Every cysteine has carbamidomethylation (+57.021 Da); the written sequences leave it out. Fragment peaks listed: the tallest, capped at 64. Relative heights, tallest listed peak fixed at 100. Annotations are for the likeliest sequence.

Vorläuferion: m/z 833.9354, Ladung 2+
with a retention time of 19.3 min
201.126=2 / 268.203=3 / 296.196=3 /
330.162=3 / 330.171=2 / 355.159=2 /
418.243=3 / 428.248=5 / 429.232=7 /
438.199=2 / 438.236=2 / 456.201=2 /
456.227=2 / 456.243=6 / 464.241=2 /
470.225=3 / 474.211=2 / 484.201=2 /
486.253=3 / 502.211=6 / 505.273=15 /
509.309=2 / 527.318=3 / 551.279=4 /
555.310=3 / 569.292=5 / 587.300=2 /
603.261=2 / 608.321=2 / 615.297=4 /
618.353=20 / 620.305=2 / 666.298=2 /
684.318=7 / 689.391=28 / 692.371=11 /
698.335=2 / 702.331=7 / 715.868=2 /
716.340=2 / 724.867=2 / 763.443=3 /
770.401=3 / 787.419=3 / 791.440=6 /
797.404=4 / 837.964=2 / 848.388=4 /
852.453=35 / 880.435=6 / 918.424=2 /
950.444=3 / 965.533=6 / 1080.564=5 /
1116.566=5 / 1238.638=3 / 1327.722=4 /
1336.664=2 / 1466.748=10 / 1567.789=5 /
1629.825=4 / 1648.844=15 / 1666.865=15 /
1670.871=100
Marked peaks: y4 at 418.243; y5 at 505.273; y6 at 618.353; y7 at 689.391; y8 at 852.453; y9 at 965.533; y10 at 1080.564; y12 at 1238.638; y14 at 1466.748; y15 at 1567.789; b2 at 201.126; b4 at 429.232; b5 at 486.253; b6 at 587.300; b7 at 702.331; y3-NH3 at 330.171; y14-H2O++ at 724.867; b3-H2O at 296.196; b6-H2O at 569.292; b7-H2O at 684.318; b8-H2O at 797.404; precursor at 1666.865
ID: VTIDGTDIYALSATAR (prob. 99%)
Modified residues: none | Mass error: -0.7 ppm | Bond coverage: 11 of 15 | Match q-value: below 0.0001 | Protein match: ABC transporter related (Amuc_0403, B2UNC9) | Residues: 62-77 | Organism: Akkermansia muciniphila | Order taken from the database: I3-D4, A13-R16

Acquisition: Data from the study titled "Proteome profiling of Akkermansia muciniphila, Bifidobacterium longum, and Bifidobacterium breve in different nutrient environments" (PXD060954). Source species: Akkermansia muciniphila ATCC BAA-835. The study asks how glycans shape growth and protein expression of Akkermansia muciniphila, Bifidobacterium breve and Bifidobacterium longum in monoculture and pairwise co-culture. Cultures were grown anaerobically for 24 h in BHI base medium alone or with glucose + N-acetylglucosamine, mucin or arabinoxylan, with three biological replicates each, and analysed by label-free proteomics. Sample conditions: strain: ATCC BAA-835; treatment: monoculture; medium: BHI base medium; material: cell pellet; time: 24 h. The digesting enzyme was trypsin. Instrument: timsTOF Pro.